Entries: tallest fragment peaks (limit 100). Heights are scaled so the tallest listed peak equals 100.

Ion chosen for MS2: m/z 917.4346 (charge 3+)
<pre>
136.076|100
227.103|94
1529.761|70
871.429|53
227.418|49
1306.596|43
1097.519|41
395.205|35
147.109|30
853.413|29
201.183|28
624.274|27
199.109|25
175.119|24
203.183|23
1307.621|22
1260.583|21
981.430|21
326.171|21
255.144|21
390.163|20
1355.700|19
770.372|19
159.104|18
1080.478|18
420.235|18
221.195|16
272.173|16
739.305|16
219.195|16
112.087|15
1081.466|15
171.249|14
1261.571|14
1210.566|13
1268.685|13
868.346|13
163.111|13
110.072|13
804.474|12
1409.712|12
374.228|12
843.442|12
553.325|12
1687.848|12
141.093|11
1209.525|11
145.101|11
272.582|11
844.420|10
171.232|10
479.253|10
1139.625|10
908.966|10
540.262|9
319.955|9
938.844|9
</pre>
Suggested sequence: [+304.2054]-TFC[+57.0215]GTPEYLAPEVLEDNDYGR (prob. 99%)
PTMs: an iTRAQ 8-plex tag on the N-terminus and carbamidomethylation on C3
Theoretical neutral mass: 2749.2848 Da
Share of listed intensity explained: 42%
Order not shown by the fragments: T1-F2, C3-G4, P6-E7, L9-A10, N17-D18, Y19-G20
Peak identities: [(136.076, "imm Y"), (871.429, "b5"), (1306.596, "y11"), (1097.519, "b7"), (395.205, "y3"), (853.413, "b5-18"), (624.274, "y5"), (175.119, "y1"), (1260.583, "b8"), (981.430, "y8"), (326.171, "int(PEV)"), (390.163, "int(PEY)"), (770.372, "b4"), (1080.478, "y9"), (739.305, "y6"), (112.087, "imm R-17"), (868.346, "y7"), (553.325, "b2"), (1209.525, "y10")]

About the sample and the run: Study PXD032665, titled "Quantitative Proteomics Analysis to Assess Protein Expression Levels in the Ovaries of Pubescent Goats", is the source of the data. organism=Capra hircus. Experimental condition: strain: Anhui white goat; material: ovary; itraq mix: prepubertal and pubertal ovaries. The protein sample was treated with trypsin for digestion. Spectra from Q Exactive HF.